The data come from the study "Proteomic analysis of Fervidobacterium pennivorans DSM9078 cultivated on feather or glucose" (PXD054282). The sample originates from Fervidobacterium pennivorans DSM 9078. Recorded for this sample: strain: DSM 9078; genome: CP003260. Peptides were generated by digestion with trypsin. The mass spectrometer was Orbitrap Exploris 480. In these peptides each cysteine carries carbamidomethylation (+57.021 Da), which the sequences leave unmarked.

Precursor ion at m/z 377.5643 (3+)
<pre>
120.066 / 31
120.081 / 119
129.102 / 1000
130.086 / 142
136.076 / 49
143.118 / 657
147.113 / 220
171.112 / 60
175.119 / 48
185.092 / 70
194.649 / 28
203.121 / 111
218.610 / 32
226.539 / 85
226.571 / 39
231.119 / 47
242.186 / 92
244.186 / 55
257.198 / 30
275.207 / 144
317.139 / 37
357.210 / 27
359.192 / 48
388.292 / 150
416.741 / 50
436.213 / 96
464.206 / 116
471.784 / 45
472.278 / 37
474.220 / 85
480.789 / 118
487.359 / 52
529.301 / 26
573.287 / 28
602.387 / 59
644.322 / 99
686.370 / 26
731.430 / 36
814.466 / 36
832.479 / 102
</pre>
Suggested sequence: GIKTEDVLKK 0.99
Modifications: none
Formula: C50H91N13O16
Backbone bonds with an ion: 8 of 9
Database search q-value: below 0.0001
Protein match: Glycine--tRNA ligase beta subunit (glyS, H9UCQ5)
Organism: Fervidobacterium pennivorans
Residues whose order the peaks leave open: G1-I2
Peak assignments:
* 129.102 = y1-H2O
* 130.086 = y1-NH3
* 143.118 = a2
* 147.113 = y1
* 171.112 = b2
* 194.649 = y3++
* 242.186 = internal IK
* 244.186 = y4++
* 257.198 = y2-H2O
* 275.207 = y2
* 357.210 = y6-H2O++
* 359.192 = internal KTE
* 388.292 = y3
* 416.741 = y7++
* 471.784 = y8-H2O++
* 472.278 = y8-NH3++
* 474.220 = internal KTED
* 480.789 = y8++
* 487.359 = y4
* 529.301 = b5
* 602.387 = y5
* 644.322 = b6
* 731.430 = y6
* 814.466 = y7-H2O
* 832.479 = y7